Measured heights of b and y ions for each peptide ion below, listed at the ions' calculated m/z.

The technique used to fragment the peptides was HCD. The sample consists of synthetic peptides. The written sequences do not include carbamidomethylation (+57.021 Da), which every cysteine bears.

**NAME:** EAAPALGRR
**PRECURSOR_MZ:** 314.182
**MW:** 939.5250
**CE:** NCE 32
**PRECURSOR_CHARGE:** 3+
m/z;intensidad [%];asignación
175.119;38;y1
194.624;2;y3^2+
201.087;3;b2
251.166;13;y4^2+
286.685;58;y5^2+
335.211;100;y6^2+
370.730;21;y7^2+
388.242;11;y3
406.248;4;y8^2+
501.326;11;y4
572.363;18;y5
669.415;2;y6

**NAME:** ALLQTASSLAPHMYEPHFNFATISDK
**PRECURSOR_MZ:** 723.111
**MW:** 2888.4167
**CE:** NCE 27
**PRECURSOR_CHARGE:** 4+
m/z;intensidad [%];asignación
147.113;6;y1
185.128;85;b2
262.140;4;y2
298.213;24;b3
349.172;8;y3
426.271;7;b4
527.319;5;b5
563.304;5;y5
590.293;5;y10^2+
598.356;2;b6
612.951;4;y15^3+
634.341;6;y6
638.820;75;y11^2+
645.302;23;y16^3+
703.341;2;y12^2+
706.675;7;y18^3+
735.686;10;y19^3+
752.702;2;b20^3+
764.697;42;y20^3+
772.420;1;b8
781.409;6;y7
784.873;6;y13^2+
788.376;45;y21^3+
810.063;2;b22^3+
822.058;100;y22^3+
850.393;10;y14^2+
864.744;21;y23^3+
895.452;10;y8
902.439;20;y24^3+
918.922;10;y15^2+
967.449;71;y16^2+
1002.967;23;y17^2+
1042.520;12;y9
1059.509;10;y18^2+
1103.025;12;y19^2+
1146.541;21;y20^2+
1182.060;11;y21^2+
1232.584;12;y22^2+
1276.632;7;y11
1568.738;2;y13

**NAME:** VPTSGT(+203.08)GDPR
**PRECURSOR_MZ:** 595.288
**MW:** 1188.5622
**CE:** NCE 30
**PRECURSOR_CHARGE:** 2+
m/z;intensidad [%];asignación
175.119;2;y1
197.128;3;b2
272.172;100;y2
298.176;1;b3
444.220;5;y4
545.754;1;y9^2+
892.401;1;y7
918.405;1;b8
993.448;3;y8

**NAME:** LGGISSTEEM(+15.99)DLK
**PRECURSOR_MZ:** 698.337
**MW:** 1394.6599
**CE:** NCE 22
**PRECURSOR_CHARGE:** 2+
m/z;intensidad [%];asignación
147.113;7;y1
228.134;20;b3
260.197;13;y2
341.218;40;b4
428.250;13;b5
613.284;13;y11^2+
641.795;13;y12^2+
651.302;7;y5
780.344;13;y6
881.392;20;y7
968.424;33;y8
1055.456;100;y9

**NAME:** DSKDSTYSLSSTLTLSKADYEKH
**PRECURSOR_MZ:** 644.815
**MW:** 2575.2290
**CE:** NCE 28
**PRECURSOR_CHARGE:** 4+
m/z;intensidad [%];asignación
156.077;100;y1
203.066;4;b2
284.172;10;y2
317.638;1;b6^2+
331.161;3;b3
399.169;1;b7^2+
413.214;2;y3
442.685;8;b8^2+
445.722;2;y7^2+
446.188;6;b4
489.238;4;y8^2+
527.270;1;y14^3+
533.220;4;b5
542.743;4;b10^2+
545.780;6;y9^2+
576.278;7;y4
596.304;23;y10^2+
634.268;21;b6
652.846;16;y11^2+
691.305;4;y5
693.325;1;b13^2+
703.370;15;y12^2+
746.886;30;y13^2+
762.342;10;y6
790.402;63;y14^2+
797.331;13;b7
846.944;13;y15^2+
884.363;20;b8
890.460;18;y16^2+
977.469;12;y8
997.447;3;b9
1090.553;7;y9
1191.600;7;y10

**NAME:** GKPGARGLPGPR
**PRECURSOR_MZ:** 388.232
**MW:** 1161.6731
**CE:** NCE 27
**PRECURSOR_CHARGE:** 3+
m/z;intensidad [%];asignación
186.124;6;b2
426.246;2;y4
440.759;5;y9^2+
489.286;100;y10^2+

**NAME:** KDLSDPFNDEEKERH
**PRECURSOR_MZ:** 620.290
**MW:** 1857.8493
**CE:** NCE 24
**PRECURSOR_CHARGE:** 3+
m/z;intensidad [%];asignación
559.272;33;b5
650.799;100;y10^2+
751.829;22;y12^2+
808.371;22;y13^2+
865.884;56;y14^2+

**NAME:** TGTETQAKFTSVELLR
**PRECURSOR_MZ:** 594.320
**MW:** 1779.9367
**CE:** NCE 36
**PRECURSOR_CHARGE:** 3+
m/z;intensidad [%];asignación
159.076;34;b2
175.119;39;y1
288.203;5;y2
389.167;4;b4
401.287;22;y3
530.330;48;y4
546.824;6;y9^2+
629.398;26;y5
696.896;17;y12^2+
716.430;61;y6
811.941;6;y14^2+
817.478;69;y7
840.452;17;y15^2+
964.546;100;y8
1092.641;35;y9
1163.678;29;y10

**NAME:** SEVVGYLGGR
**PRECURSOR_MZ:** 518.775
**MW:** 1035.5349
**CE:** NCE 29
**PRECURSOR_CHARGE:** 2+
m/z;intensidad [%];asignación
175.119;2;y1
217.082;80;b2
232.140;2;y2
289.162;9;y3
316.150;45;b3
361.203;1;y7^2+
402.246;10;y4
410.737;1;y8^2+
415.219;3;b4
565.309;13;y5
622.331;100;y6
721.399;73;y7
820.468;32;y8

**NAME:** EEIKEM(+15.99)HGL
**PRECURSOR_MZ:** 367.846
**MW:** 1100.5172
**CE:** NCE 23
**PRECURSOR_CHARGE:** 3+
m/z;intensidad [%];asignación
132.102;4;y1
189.123;6;y2
301.634;1;y5^2+
365.681;100;y6^2+
422.223;67;y7^2+
473.218;4;y4
485.719;2;b8^2+
486.745;5;y8^2+
602.260;12;y5
730.355;5;y6

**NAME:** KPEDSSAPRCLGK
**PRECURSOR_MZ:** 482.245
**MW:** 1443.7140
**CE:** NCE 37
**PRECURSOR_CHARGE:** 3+
m/z;intensidad [%];asignación
147.113;42;y1
204.134;37;y2
226.155;16;b2
365.705;6;y6^2+
401.224;8;y7^2+
477.249;8;y4
484.743;8;b9^2+
488.256;31;y9^2+
545.769;37;y10^2+
557.257;15;b5
564.759;10;b10^2+
610.290;32;y11^2+
633.350;8;y5
644.289;15;b6
649.812;21;b12^2+
658.817;100;y12^2+
715.326;8;b7
730.403;89;y6
801.440;34;y7
888.472;45;y8
975.504;60;y9
1090.531;84;y10
1219.574;50;y11

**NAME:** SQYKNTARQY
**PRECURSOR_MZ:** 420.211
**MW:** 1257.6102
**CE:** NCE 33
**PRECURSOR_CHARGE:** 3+
m/z;intensidad [%];asignación
182.081;10;y1
216.098;36;b2
310.140;3;y2
319.666;1;y5^2+
379.161;3;b3
440.735;17;y7^2+
466.241;33;y3
475.246;8;b8^2+
507.256;2;b4
522.267;9;y8^2+
537.278;46;y4
539.275;2;b9^2+
621.299;11;b5
638.326;51;y5
722.347;2;b6
752.369;100;y6
880.464;12;y7

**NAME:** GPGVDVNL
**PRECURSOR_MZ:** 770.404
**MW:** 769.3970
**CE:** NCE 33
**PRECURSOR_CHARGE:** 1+
m/z;intensidad [%];asignación
155.081;38;b2
212.103;54;b3
246.145;36;y2
311.171;43;b4
345.213;5;y3
426.198;100;b5
460.240;5;y4
525.267;51;b6
639.310;14;b7
713.383;7;y7

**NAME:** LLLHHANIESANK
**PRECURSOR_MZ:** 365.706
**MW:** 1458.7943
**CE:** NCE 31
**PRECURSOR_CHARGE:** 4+
m/z;intensidad [%];asignación
131.081;17;y2^2+
147.113;26;y1
210.116;4;y4^2+
227.175;35;b2
261.156;62;y2
267.157;2;b7^3+
307.692;4;b5^2+
332.193;27;y3
343.211;15;b6^2+
388.201;16;y7^2+
400.232;77;b7^2+
419.225;100;y4
456.774;3;b8^2+
477.318;8;b4
492.249;1;y9^2+
548.267;7;y5
600.330;1;b11^2+
614.377;15;b5
685.414;15;b6
799.457;41;b7
846.432;1;y8